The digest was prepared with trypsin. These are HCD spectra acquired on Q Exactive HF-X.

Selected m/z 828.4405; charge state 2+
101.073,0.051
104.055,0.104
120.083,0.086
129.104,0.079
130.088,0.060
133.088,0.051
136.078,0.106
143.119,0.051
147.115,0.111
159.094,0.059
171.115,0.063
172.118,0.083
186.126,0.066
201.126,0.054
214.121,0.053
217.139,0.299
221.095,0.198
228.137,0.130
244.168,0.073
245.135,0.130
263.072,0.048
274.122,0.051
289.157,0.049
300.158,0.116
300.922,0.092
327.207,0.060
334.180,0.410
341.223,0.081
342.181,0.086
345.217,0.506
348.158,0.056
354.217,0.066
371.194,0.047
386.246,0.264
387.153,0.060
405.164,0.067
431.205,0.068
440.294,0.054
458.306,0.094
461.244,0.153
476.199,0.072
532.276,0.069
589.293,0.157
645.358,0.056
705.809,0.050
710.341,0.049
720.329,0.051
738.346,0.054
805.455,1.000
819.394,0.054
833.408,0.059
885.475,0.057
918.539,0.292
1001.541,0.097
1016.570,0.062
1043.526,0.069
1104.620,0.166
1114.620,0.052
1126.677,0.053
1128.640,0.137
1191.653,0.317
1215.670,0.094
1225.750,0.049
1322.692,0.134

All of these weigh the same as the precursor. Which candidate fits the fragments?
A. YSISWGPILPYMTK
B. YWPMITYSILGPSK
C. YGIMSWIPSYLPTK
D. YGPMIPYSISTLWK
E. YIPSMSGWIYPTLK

Option C: YGIMSWIPSYLPTK. Matched b and y ions: 1 for A, 1 for B, 10 for C, 2 for D and 3 for E.

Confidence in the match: 99%
Identified fragments: 147.115 y1; 345.217 y3; 458.306 y4; 805.455 y7; 918.539 y8; 1104.620 y9; 1191.653 y10; 1322.692 y11; 221.095 b2; 334.180 b3; 738.346 b6; 129.104 y1-H2O; 130.088 y1-NH3; 327.207 y3-H2O; 440.294 y4-H2O; 720.329 b6-H2O; 833.408 b7-H2O; 710.341 a6; 143.119 internal GI-CO; 171.115 internal GI; 217.139 internal IM-CO; 245.135 internal IM; 274.122 internal SW; 348.158 internal PSY; 387.153 internal MSW-H2O; 405.164 internal MSW; 461.244 internal IPSY; 104.055 M immonium; 136.078 Y immonium; 159.094 W immonium